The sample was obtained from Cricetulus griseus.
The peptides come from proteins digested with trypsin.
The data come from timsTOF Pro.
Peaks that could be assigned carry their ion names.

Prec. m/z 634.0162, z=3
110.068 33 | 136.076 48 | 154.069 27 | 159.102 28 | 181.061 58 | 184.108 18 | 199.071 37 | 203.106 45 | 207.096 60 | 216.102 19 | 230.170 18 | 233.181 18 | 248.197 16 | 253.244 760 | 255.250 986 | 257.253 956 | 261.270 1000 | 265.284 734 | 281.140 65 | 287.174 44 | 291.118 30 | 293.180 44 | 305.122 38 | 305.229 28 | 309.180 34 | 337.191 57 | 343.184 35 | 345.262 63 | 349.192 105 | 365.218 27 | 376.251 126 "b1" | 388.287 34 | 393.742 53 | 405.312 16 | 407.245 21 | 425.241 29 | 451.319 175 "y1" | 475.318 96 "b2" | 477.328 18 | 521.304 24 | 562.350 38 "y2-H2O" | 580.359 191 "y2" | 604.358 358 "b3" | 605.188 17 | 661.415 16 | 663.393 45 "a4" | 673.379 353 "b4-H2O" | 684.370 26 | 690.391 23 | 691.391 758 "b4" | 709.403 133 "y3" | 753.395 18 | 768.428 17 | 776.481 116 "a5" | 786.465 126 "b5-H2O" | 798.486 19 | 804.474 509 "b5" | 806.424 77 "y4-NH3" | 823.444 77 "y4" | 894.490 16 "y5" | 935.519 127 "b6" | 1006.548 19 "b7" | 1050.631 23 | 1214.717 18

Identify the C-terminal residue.
Residue: lysine (K).

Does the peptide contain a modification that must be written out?
Yes. On the peptide: a TMTpro tag on the N-terminus and a TMTpro tag on K12.

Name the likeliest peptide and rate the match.
[TMTpro]-AVESLMAANEEK[TMTpro] - confident

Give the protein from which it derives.
Liprin-beta-1 isoform X1 (Ppfibp1, A0A9J7H8G1), residues 291 to 302; number of other genes with the same peptide: 1.

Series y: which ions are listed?
y1, y2, y3, y4 and y5.

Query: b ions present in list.
b1, b2, b3, b4, b5, b6 and b7.